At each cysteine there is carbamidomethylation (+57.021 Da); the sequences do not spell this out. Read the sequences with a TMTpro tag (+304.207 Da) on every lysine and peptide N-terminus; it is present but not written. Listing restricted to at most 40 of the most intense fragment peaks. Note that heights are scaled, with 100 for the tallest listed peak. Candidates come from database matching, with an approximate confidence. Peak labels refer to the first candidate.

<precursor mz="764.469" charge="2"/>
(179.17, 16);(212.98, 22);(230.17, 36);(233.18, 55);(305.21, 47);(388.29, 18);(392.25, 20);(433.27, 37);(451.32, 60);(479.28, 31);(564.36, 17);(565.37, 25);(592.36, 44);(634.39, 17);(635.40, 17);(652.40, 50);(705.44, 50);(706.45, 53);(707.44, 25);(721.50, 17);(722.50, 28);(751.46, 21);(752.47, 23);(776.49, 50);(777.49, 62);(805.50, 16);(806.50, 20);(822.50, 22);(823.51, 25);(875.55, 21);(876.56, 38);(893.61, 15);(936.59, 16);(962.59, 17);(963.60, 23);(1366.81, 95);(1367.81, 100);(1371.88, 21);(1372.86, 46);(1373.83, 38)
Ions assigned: y(1)+ +K = 451.32, y(2)+ +N = 565.37, y(3)+ +S = 652.40, y(4)+ +V = 751.46, y(5)+ +A = 822.50, b(1)+ +S = 392.25, b(2)+ +S = 479.28, b(3)+ +L = 592.36, b(4)+ +L = 705.44, b(5)+ +A = 776.49, b(6)+ +V = 875.55, b(7)+ +S = 962.59, a(3)+ = 564.36, whole tag = 305.21, b(4)+ isotope = 706.45, y(4)+ isotope = 752.47, b(5)+ isotope = 777.49, y(5)+ isotope = 823.51, b(6)+ isotope = 876.56, b(7)+ isotope = 963.60
Peptide: SSLLAVSNK picked at isotope +1
P(correct): 90%
Modifications: only the fixed ones
Calculated mass: 1525.9325 Da
Protein match: Nuclear pore complex protein Nup214 (NUP214, P35658)
Residues: 39-47
Residues whose order the peaks leave open: none

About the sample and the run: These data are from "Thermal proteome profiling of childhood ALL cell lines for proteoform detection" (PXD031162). The specimen is from Homo sapiens. Experimental condition: material: cells; health: childhood B cell precursor acute lymphoblastic leukemia; extract: soluble protein after heat treatment; fraction: 56. For digestion, trypsin was used. Peptides were fragmented with HCD and the spectra were recorded on Q Exactive HF.